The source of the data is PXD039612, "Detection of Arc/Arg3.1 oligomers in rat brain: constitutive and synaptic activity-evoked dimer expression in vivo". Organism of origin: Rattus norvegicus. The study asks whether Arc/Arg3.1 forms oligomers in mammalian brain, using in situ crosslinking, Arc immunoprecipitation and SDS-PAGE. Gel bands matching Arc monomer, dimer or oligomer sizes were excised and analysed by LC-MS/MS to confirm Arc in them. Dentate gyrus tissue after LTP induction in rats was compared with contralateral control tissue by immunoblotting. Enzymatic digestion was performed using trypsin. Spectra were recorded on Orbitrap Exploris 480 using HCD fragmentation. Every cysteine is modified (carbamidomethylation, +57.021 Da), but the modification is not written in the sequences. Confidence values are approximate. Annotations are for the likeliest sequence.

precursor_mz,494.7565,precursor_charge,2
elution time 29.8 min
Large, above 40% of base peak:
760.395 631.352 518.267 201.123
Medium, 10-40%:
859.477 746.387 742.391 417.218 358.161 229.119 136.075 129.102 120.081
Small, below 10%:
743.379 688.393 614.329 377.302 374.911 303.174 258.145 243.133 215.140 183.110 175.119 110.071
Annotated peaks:
760.40,y6
631.35,y5
201.12,a2
518.27,y4
229.12,b2
742.39,y6-H2O
358.16,b3
417.22,y3
303.17,y2
175.12,y1
614.33,y5-NH3
215.14,int LT
243.13,int LE
Putative IDs:
- DLELTNQR 99%
Calculated monoisotopic mass: 987.4985 Da | Explained intensity: 78% | Residues whose order the peaks leave open: D1-L2